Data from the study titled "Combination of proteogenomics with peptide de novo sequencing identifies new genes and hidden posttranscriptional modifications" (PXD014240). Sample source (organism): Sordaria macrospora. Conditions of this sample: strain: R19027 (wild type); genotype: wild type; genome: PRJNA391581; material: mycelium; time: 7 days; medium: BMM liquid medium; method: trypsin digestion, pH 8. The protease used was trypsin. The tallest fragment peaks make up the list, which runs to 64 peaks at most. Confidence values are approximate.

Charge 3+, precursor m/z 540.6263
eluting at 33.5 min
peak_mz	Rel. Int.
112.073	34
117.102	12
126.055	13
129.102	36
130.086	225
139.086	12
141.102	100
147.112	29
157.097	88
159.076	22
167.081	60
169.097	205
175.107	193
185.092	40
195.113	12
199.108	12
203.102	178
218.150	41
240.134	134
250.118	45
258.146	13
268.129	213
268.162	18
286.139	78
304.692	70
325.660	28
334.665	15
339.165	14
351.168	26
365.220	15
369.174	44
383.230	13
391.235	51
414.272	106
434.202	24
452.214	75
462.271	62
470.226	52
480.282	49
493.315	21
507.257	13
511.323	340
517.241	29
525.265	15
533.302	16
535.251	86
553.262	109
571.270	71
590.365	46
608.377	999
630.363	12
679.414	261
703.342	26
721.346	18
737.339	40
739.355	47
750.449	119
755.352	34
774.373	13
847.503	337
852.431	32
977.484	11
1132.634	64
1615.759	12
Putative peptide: TTPSTPSTPAAPPPVAK - 99%
PTMs: none; Formula: C72H118N18O24; Theoretical neutral mass: 1618.8566 Da; Mass error: +0.3 ppm; Explained intensity: 79%; Backbone bonds with an ion: 10 of 16; Source protein: VPS9 domain-containing protein (SMACR_02200, A0A8S8ZMQ9); Position in protein: 676-692; Protein's organism: Sordaria macrospora; Residues the ladder does not order: P3-T5, P6-T8, P14-V15
Assignments:
y1: 147.112
y2: 218.150
y4: 414.272
y5: 511.323
y6: 608.377
y6++: 304.692
y7: 679.414
y8: 750.449
y9: 847.503
y12: 1132.634
b2: 203.102
y1-H2O: 129.102
y1-NH3: 130.086
b2-H2O: 185.092
b4-H2O: 369.174
b5-H2O: 470.226
b8-H2O: 755.352
a2: 175.107
int. PA-CO: 141.102
int. PA: 169.097
int. PP: 195.113
int. TP: 199.108
int. PAA: 240.134
int. TPS-H2O: 268.129
int. TPS: 286.139
int. PPVA: 365.220
int. PPPV: 391.235
int. PPPVA: 462.271
int. PSTPAA: 525.265
int. PSTPST: 571.270